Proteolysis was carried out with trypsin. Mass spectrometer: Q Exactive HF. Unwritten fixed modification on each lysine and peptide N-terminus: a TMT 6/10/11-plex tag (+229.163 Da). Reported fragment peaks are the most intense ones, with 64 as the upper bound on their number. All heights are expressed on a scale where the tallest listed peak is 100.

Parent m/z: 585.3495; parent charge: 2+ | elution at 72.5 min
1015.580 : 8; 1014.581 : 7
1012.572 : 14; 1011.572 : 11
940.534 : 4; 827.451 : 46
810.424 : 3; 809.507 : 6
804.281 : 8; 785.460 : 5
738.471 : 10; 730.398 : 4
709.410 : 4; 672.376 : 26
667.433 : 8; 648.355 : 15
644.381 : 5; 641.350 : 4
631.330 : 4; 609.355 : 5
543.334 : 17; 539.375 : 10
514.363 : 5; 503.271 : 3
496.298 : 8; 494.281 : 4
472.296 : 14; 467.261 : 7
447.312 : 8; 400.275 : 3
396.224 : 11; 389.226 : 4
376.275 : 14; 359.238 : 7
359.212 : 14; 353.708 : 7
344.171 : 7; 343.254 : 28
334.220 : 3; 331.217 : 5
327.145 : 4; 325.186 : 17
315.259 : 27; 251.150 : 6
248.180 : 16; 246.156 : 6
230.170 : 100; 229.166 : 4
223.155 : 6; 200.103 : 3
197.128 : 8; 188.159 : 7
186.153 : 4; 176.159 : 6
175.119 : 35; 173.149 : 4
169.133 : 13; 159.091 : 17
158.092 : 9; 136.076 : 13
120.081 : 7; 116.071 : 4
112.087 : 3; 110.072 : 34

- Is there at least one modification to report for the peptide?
  No, none to report.

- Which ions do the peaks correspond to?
  y1 175.12, y4 503.27, y5 631.33, y6 730.40, y7 827.45, b1 343.25, b3 539.38, b4 667.43, b5 738.47, b6 809.51, y1-NH3 158.09, y2-NH3 344.17, y7-NH3 810.42, a1 315.26, internal-PVQ 325.19, internal-PVQA 396.22, internal-PVQAA 467.26, imm(R-NH3) 112.09, imm(W) 159.09, intact tag 230.17

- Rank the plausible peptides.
  LPVQAAWR (very high, 99%)

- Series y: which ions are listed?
  y1, y4, y5, y6 and y7.

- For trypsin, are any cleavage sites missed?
  It has none.

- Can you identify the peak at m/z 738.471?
  Identity of m/z 738.471: b5 - the first 5 residues (LPVQA), charge 1+.